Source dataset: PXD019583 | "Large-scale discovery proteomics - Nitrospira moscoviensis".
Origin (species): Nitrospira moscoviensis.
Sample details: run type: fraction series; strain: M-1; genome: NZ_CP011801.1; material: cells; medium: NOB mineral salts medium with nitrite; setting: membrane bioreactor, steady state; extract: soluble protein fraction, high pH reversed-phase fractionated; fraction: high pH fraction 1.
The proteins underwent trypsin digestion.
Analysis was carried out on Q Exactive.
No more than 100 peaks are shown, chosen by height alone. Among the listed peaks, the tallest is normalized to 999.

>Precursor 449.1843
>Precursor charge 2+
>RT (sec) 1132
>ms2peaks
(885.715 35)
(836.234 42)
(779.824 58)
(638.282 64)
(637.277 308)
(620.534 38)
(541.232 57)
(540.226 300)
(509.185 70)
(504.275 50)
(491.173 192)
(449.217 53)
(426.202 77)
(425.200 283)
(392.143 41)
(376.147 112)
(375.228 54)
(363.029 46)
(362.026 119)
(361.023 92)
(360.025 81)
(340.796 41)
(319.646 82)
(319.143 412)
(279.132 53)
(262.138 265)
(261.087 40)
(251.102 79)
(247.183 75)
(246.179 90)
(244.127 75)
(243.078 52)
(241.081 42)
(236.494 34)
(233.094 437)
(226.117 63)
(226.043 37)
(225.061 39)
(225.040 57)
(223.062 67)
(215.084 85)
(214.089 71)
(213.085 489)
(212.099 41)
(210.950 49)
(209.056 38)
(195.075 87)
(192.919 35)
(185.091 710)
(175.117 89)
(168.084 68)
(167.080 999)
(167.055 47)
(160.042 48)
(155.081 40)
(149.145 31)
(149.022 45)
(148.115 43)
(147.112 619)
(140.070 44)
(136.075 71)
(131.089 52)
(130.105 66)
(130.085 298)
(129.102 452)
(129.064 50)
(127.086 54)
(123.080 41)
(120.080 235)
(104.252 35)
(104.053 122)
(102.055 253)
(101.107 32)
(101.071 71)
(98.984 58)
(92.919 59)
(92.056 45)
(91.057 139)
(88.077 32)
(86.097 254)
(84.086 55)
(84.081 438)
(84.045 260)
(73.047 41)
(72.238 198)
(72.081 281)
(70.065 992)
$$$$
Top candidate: EMPDYDK
Confidence in the match: firm, 98%
PTMs: none; Elemental formula: C38H56N8O15S; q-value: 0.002; Taxon: Nitrospira moscoviensis; Observed mass: 896.354 Da
What each peak is: 70.065 immonium P; 84.045 immonium E-H2O; 84.081 immonium K-NH3; 101.107 immonium K; 102.055 a1; 104.053 immonium M; 129.102 y1-H2O; 130.085 y1-NH3; 130.105 y1-H2O M+1; 131.089 y1-NH3 M+1; 136.075 immonium Y; 147.112 y1; 148.115 y1 M+1; 233.094 a2; 243.078 b2-H2O; 244.127 y2-H2O; 261.087 b2; 262.138 y2; 319.143 y5(2+); 319.646 y5(2+) M+1; 376.147 y6-NH3(2+); 425.200 y3; 426.202 y3 M+1; 491.173 internal-PDYD; 540.226 y4; 541.232 y4 M+1; 637.277 y5; 638.282 y5 M+1